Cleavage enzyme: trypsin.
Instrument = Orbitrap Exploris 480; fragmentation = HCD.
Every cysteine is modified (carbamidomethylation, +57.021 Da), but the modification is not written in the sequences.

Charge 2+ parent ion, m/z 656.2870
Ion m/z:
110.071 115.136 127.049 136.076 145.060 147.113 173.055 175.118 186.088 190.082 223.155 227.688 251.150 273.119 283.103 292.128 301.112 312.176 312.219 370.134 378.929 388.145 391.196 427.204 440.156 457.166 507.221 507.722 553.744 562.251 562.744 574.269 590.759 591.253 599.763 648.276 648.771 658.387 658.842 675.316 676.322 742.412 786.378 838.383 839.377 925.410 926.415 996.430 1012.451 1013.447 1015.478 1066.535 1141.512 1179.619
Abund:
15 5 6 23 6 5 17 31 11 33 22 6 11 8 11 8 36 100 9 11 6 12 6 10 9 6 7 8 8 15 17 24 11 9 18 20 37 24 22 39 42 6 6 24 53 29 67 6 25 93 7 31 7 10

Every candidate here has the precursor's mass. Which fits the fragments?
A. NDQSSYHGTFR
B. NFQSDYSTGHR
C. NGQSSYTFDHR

Selected: C, NGQSSYTFDHR. Matched ions (b and y): 1 for A, 2 for B and 8 for C.

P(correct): 99%
Identified fragments:
immonium H	110.071
immonium Y	136.076
y1	175.118
GQS internal	273.119
b3-NH3	283.103
y2	312.176
b4-NH3	370.134
y3	427.204
b5-NH3	457.166
y4	574.269
y10-NH3^2	590.759
y5	675.316
y6	838.383
y7	925.410
y8	1012.451